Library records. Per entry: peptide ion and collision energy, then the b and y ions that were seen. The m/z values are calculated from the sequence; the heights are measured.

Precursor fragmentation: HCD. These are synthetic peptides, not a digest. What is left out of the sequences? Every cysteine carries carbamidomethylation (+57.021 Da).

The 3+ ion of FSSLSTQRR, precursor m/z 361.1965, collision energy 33
1) 175.119 = 39 <y1+>
2) 230.143 = 3 <y3++>
3) 235.108 = 5 <b2+>
4) 280.667 = 4 <y4++>
5) 324.183 = 13 <y5++>
6) 331.220 = 1 <y2+>
7) 380.725 = 16 <y6++>
8) 424.241 = 59 <y7++>
9) 467.757 = 100 <y8++>
10) 560.326 = 3 <y4+>
11) 647.358 = 9 <y5+>

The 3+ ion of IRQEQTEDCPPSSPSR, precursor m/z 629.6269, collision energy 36
1) 175.119 = 3 <y1+>
2) 270.192 = 3 <b2+>
3) 315.664 = 21 <y6++>
4) 328.180 = 3 <b5++>
5) 359.204 = 9 <y3+>
6) 364.190 = 64 <y7++>
7) 378.704 = 3 <b6++>
8) 398.251 = 3 <b3+>
9) 443.225 = 1 <b7++>
10) 444.206 = 1 <y8++>
11) 446.236 = 9 <y4+>
12) 500.738 = 4 <b8++>
13) 527.294 = 15 <b4+>
14) 533.268 = 19 <y5+>
15) 630.321 = 100 <y6+>
16) 655.352 = 20 <b5+>
17) 727.373 = 90 <y7+>
18) 756.400 = 10 <b6+>
19) 885.442 = 14 <b7+>
20) 887.395 = 13 <y15++>
21) 887.404 = 13 <y8+>
22) 1000.469 = 67 <b8+>
23) 1002.431 = 11 <y9+>
24) 1160.500 = 18 <b9+>

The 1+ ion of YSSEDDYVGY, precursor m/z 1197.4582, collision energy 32
1) 182.081 = 17 <y1+>
2) 239.103 = 15 <y2+>
3) 251.103 = 100 <b2+>
4) 338.135 = 11 <b3+>
5) 338.171 = 10 <y3+>
6) 467.177 = 24 <b4+>
7) 582.204 = 96 <b5+>
8) 697.231 = 99 <b6+>
9) 860.294 = 20 <b7+>
10) 959.363 = 4 <b8+>
11) 1016.384 = 2 <b9+>

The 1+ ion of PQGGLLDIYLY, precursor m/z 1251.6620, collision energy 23
1) 226.119 = 2 <b2+>
2) 283.140 = 1 <b3+>
3) 340.162 = 2 <b4+>
4) 453.246 = 11 <b5+>
5) 566.330 = 22 <b6+>
6) 681.357 = 43 <b7+>
7) 794.441 = 65 <b8+>
8) 799.424 = 2 <y6+>
9) 912.508 = 1 <y7+>
10) 957.504 = 64 <b9+>
11) 969.529 = 1 <y8+>
12) 1026.551 = 9 <y9+>
13) 1070.588 = 100 <b10+>
14) 1154.609 = 2 <y10+>

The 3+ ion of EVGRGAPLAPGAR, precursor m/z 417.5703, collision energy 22
1) 175.119 = 2 <y1+>
2) 200.619 = 62 <y4++>
3) 229.118 = 1 <b2+>
4) 236.137 = 7 <y5++>
5) 246.156 = 1 <y2+>
6) 285.653 = 1 <b6++>
7) 303.178 = 9 <y3+>
8) 334.180 = 11 <b7++>
9) 341.206 = 10 <y7++>
10) 376.724 = 12 <y8++>
11) 390.722 = 7 <b8++>
12) 400.230 = 100 <y4+>
13) 426.240 = 10 <b9++>
14) 442.241 = 1 <b4+>
15) 471.267 = 26 <y5+>
16) 511.796 = 13 <y11++>
17) 561.331 = 1 <y12++>
18) 570.299 = 9 <b6+>
19) 584.352 = 5 <y6+>
20) 681.404 = 4 <y7+>
21) 780.436 = 15 <b8+>
22) 851.473 = 16 <b9+>

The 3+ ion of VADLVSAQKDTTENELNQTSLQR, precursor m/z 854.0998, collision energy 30
1) 171.113 = 32 <b2+>
2) 175.119 = 35 <y1+>
3) 286.140 = 95 <b3+>
4) 303.178 = 25 <y2+>
5) 399.224 = 68 <b4+>
6) 416.262 = 17 <y3+>
7) 498.292 = 20 <b5+>
8) 503.294 = 38 <y4+>
9) 604.341 = 49 <y5+>
10) 732.400 = 50 <y6+>
11) 801.386 = 32 <b15++>
12) 846.443 = 100 <y7+>
13) 959.527 = 60 <y8+>
14) 1032.004 = 63 <y18++>
15) 1081.538 = 25 <y19++>
16) 1088.569 = 31 <y9+>
17) 1195.593 = 23 <y21++>
18) 1202.612 = 31 <y10+>

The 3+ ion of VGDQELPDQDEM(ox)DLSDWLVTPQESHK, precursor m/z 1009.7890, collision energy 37
1) 147.113 = 7 <y1+>
2) 157.097 = 3 <b2+>
3) 272.124 = 17 <b3+>
4) 284.172 = 18 <y2+>
5) 363.182 = 7 <y6++>
6) 371.204 = 33 <y3+>
7) 400.183 = 12 <b4+>
8) 413.706 = 3 <y7++>
9) 500.246 = 17 <y4+>
10) 529.225 = 15 <b5+>
11) 628.305 = 8 <y5+>
12) 642.309 = 16 <b6+>
13) 725.358 = 100 <y6+>
14) 826.405 = 50 <y7+>
15) 925.474 = 27 <y8+>
16) 1038.558 = 11 <y9+>
17) 1224.637 = 8 <y10+>
18) 1426.696 = 6 <y12+>